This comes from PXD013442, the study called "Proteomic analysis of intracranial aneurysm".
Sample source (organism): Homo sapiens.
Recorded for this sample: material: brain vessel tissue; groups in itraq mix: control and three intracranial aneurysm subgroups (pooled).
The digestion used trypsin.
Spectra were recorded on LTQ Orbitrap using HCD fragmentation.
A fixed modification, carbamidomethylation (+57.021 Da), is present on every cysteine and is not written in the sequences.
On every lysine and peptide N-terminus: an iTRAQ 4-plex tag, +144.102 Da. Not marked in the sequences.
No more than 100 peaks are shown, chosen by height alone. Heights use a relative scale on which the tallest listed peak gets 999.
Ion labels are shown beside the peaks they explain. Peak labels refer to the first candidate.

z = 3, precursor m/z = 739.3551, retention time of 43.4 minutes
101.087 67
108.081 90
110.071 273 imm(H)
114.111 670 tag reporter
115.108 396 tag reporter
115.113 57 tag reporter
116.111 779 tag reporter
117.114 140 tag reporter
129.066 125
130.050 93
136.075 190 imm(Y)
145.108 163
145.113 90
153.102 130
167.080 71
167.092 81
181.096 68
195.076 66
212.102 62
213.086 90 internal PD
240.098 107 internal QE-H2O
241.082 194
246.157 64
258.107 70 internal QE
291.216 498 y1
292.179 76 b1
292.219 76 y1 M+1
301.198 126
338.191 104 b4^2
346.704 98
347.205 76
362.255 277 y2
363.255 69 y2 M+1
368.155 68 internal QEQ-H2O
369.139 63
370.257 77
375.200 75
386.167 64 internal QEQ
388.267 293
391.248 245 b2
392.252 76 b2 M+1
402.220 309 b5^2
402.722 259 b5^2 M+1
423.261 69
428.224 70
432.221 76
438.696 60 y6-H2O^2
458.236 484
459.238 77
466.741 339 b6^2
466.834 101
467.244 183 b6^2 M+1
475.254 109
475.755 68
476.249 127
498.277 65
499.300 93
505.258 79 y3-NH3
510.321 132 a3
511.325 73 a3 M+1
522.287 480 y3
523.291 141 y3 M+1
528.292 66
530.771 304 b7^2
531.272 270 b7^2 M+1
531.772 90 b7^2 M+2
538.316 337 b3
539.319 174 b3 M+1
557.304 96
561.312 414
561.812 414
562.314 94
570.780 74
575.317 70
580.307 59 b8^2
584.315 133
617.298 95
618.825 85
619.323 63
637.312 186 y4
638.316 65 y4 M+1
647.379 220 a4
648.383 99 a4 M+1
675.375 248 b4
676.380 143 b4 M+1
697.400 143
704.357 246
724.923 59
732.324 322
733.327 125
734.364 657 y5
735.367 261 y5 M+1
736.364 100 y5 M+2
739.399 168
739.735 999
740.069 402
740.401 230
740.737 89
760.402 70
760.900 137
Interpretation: FVFHQEQVYCPDCAK (confidence 99%)
Chemical formula: C94[13C]6H146N24[15N]2O27S2
Calculated mass: 2215.0434 Da
Explained intensity: 54%
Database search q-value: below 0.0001
Observed mass: 2215.043 Da
Residues the ladder does not order: Y9-C10